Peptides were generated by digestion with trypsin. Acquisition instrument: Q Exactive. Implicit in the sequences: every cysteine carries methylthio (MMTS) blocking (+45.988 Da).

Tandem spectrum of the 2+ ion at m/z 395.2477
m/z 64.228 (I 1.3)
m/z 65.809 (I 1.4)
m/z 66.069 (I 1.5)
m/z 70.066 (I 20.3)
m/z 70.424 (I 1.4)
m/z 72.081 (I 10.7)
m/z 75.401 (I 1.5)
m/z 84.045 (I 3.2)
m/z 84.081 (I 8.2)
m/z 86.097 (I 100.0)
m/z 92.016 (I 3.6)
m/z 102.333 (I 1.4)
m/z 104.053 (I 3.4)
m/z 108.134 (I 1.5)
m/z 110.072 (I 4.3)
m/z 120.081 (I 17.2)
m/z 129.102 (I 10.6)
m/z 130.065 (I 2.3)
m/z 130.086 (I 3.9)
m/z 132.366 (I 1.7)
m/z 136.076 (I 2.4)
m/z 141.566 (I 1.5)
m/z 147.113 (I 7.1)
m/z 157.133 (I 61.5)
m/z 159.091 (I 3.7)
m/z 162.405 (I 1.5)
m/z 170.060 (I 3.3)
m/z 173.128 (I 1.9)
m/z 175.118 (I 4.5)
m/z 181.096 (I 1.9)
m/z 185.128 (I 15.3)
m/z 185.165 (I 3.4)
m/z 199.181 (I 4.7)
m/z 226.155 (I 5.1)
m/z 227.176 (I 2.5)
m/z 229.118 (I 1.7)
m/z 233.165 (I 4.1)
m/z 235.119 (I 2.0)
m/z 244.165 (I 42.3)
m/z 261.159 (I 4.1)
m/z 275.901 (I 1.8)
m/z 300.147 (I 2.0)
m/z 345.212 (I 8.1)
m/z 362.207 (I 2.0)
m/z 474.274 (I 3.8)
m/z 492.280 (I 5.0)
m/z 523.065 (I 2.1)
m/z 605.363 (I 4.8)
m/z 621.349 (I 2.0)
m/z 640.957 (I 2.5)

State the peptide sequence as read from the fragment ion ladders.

With m/z 395.2477 and charge 2+, the precursor has a neutral mass of 788.481 Da.

y series, reading in from the C-terminus, initial value water plus a proton (19.018):
y1 147.113: +128.095 = K
y2 244.165: +97.052 = P
y3 345.212: +101.047 = T
y4 492.280: +147.068 = F
y5 605.363: +113.083 = L/I
From the final y ion to the whole peptide (MH+): 184.13 = possibly A + L/I

Result: [gap 184.13]LFTPK, incomplete where a mass is shown. L is written for L/I.

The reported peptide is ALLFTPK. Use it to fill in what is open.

184.13: AL, 184.121 by calculation
Whole peptide: calculated 788.480 Da, measured 788.481.

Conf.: very strong
Labelled peaks: immonium P 70.07, immonium K-NH3 84.08, immonium L/I 86.10, immonium F 120.08, y1-H2O 129.10, y1-NH3 130.09, y1 147.11, a2 157.13, b2 185.13, int. LL-CO 199.18, y2-H2O 226.16, int. LL 227.18, int. LF-CO 233.17, y2 244.17, int. LF 261.16, y3 345.21, int. LFT 362.21, y4-H2O 474.27, y4 492.28, y5 605.36